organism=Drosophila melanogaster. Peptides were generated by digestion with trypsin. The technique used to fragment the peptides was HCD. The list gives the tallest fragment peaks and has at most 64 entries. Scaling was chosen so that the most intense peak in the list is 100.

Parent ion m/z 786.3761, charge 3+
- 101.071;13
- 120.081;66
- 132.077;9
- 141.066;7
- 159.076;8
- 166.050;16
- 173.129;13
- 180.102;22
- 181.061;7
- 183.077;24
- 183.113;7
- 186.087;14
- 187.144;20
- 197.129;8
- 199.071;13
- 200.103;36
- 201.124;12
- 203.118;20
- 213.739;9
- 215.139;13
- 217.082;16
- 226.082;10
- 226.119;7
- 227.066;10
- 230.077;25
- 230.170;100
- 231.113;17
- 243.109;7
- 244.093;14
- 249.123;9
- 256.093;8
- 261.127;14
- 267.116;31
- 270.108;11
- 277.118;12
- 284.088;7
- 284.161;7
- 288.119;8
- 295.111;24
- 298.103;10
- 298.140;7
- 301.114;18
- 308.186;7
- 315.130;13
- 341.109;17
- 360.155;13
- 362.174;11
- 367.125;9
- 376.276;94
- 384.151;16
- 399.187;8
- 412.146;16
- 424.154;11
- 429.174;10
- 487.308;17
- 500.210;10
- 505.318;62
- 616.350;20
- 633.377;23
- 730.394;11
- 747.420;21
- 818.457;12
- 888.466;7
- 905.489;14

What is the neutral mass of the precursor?
2356.106 Da, the result of (m/z minus 1.00728) times 3.

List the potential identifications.
AQDNADTVTIM[+15.9949]FESANQEK[+229.1629], probability 99%

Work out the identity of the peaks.
101.07 [immonium Q], 120.08 [immonium F], 141.07 [SA-H2O internal], 159.08 [SA internal], 173.13 [TV-CO internal], 183.08 [b2-NH3], 183.11 [TV-H2O internal], 186.09 [NA internal], 187.14 [TI-CO internal], 197.13 [TI-H2O internal], 199.07 [DT-H2O internal], 200.10 [b2], 201.12 [TV internal], 215.14 [TI internal], 217.08 [DT internal], 230.08 [DN internal], 230.17 [whole tag], 243.11 [NQ internal], 244.09 [QD internal], 249.12 [FE-CO internal], 261.13 [IM[+15.9949] internal], 267.12 [M[+15.9949]F-CO internal], 270.11 [ADT-H2O internal], 277.12 [FE internal], 288.12 [ADT internal], 295.11 [M[+15.9949]F internal], 298.10 [b3-NH3], 301.11 [DNA internal], 308.19 [y3-H2O^2], 315.13 [b3], 362.17 [TIM[+15.9949] internal], 376.28 [y1], 412.15 [b4-NH3], 424.15 [M[+15.9949]FE internal], 429.17 [b4], 487.31 [y2-H2O], 500.21 [b5], 505.32 [y2], 616.35 [y3-NH3], 633.38 [y3], 730.39 [y4-NH3], 747.42 [y4], 818.46 [y5], 888.47 [y6-NH3], 905.49 [y6]

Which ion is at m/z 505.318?
The ion y2 gives the peak at m/z 505.318; it corresponds to the last 2 residues (EK), charge 1+.

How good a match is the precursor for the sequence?
By calculation the m/z is 786.3758, which means an error of +0.4 ppm.

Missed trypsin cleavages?
There are none.

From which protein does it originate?
Proliferating cell nuclear antigen (PCNA, P17917), residues 92 to 110.